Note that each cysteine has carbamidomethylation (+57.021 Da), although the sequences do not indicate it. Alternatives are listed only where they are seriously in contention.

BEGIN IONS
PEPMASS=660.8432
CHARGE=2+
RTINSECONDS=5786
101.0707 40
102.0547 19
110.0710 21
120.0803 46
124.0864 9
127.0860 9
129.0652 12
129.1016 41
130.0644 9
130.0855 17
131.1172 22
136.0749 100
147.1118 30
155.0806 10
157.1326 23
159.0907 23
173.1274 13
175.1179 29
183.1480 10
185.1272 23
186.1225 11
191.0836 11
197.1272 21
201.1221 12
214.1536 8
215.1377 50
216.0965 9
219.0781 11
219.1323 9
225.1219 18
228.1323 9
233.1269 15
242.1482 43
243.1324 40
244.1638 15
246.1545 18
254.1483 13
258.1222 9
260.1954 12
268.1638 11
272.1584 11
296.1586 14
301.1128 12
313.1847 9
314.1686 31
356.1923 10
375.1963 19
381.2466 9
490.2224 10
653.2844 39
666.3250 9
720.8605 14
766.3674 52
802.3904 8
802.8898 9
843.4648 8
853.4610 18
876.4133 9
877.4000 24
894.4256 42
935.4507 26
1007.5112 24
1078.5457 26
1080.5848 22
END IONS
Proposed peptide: ELALQIYDEAR [0.99]
Calculated monoisotopic mass: 1319.6721 Da | Mass error: -0.2 ppm | Matched intensity: 55% | Backbone bonds with an ion: 9 of 10 | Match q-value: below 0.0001 | Precursor neutral mass: 1319.672 Da | Stretches of unproven order: E1-L2
Peak labels: 175.1179 is y1 | 246.1545 is y2 | 375.1963 is y3 | 490.2224 is y4 | 653.2844 is y5 | 766.3674 is y6 | 894.4256 is y7 | 1007.5112 is y8 | 1078.5457 is y9 | 243.1324 is b2 | 314.1686 is b3 | 876.4133 is y7-H2O | 877.4000 is y7-NH3 | 225.1219 is b2-H2O | 296.1586 is b3-H2O | 102.0547 is a1 | 215.1377 is a2 | 157.1326 is int(LA-CO) | 185.1272 is int(LA) | 214.1536 is int(LQ-CO) | 242.1482 is int(LQ) | 313.1847 is int(ALQ) | 101.0707 is immonium Q | 136.0749 is immonium Y

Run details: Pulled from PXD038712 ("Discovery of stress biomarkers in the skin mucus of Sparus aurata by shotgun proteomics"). Derived from Sparus aurata. Skin mucus diluted, solubilised with DTT/EDTA buffer, cleaned up with a 2D clean-up kit, SP3 preparation, trypsin/LysC digestion; nanoLC C18 (50 cm) on Q Exactive, positive DDA top-10 HCD. Conditions of this sample: material: skin mucus; treatment: hypoxia. Cleavage enzyme: trypsin. Note that the instrument was Q Exactive.